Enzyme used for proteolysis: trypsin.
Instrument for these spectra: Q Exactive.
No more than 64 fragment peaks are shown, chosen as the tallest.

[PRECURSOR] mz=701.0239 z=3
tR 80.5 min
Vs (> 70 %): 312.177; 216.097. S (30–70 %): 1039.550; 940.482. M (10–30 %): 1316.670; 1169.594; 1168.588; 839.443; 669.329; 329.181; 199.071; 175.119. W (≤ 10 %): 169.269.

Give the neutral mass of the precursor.
It comes to 2100.050 Da, via (m/z − 1.00728) × 3.

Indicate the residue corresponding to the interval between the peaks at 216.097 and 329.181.
The gap amounts to 113.084; the matching residue is leucine or isoleucine (L/I) at residue mass 113.084.

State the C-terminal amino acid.
Arginine (R)

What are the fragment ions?
175.12 [y1], 312.18 [y2], 669.33 [y5], 839.44 [y7], 940.48 [y8], 1039.55 [y9], 1168.59 [y10], 216.10 [b2], 329.18 [b3], 199.07 [b2-NH3]

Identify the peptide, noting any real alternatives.
TNIIDTQFEVTGLLEDHR
Match probability: 99%

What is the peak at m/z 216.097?
Ion b2 is the peak at m/z 216.097: the first 2 residues (TN), charge 1+.